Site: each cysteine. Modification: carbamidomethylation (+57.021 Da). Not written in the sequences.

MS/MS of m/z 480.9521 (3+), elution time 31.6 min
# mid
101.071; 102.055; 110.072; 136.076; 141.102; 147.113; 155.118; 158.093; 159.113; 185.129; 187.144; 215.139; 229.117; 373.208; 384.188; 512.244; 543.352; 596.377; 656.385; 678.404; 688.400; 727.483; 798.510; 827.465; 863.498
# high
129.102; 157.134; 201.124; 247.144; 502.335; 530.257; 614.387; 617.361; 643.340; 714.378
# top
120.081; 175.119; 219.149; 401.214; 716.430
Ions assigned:
y1+ +R 175.119
y3+ +PE 401.214
y4+ +E 530.257
y5+ +L 643.340
y6+ +A 714.378
y7+ +L 827.465
b5+ 543.352
b6+ +A 614.387
b8+ +LA 798.510
y1-NH3+ 158.093
y3-NH3+ 384.188
y4-H2O+ 512.244
b6-H2O+ 596.377
int IA-CO 157.134
int IA 185.129
int TI-CO 187.144
int LS 201.124
int TI 215.139
int STIA 373.208
imm. E 102.055
Best hit: KLSTIALALEPER
Est. probability: 99%
Could also be: nothing close
Molecular formula: C64H113N17O20
Explained intensity: 53%
Cleavages seen: 7 of 12
Source protein: Serine:threonine protein phosphatase 2A 65 kDa (A0A068Y1G7)
Protein positions: 35-47
Species: Echinococcus multilocularis

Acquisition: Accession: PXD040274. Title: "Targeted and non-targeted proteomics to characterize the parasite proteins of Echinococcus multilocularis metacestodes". Sample: Echinococcus multilocularis. Conditions of this sample: material: metacestode vesicle tissue; method: nanoLC C18, Q Exactive, data-dependent label-free. The digesting enzyme was trypsin. Peptides were fragmented with HCD.